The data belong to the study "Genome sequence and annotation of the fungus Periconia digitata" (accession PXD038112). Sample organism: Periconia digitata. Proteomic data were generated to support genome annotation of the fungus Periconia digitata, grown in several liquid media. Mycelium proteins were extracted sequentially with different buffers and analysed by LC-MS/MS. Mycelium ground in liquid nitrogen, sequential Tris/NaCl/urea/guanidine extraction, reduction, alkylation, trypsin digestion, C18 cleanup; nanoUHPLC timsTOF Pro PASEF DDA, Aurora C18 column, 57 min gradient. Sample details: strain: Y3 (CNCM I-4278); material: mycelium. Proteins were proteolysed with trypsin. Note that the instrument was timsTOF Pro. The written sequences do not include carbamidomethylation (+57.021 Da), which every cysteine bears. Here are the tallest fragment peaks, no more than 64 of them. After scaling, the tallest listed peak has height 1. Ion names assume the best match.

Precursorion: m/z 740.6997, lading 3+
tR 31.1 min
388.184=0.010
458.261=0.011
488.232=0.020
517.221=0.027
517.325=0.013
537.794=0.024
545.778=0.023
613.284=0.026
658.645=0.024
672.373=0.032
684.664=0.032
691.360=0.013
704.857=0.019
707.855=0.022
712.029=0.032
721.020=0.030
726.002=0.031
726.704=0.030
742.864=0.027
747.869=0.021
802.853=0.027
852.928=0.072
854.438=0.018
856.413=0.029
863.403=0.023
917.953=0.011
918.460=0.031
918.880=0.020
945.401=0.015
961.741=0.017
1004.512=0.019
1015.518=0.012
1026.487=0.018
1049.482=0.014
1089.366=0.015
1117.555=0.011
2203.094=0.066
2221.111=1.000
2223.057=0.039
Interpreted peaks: y8 = 918.46; y9 +P = 1015.52; y14^2 = 747.87; y16^2 +PI = 852.93; b6 = 613.28; b9 +IGA = 854.44; b11^2 +HV = 545.78
Peptide call: LGESEPIGAHVDPFDPTSPVR, 90%
Modified residues: none
Molecular formula: C98H150N26O33
Calculated monoisotopic mass: 2219.0859 Da
Mass error: -3.9 ppm
Bonds covered: 7 of 20
Organism: Periconia digitata
Observed mass: 2219.077 Da
Order not fixed by the main ion series: L1-E5, G8-A9, H10-V11, F14-R21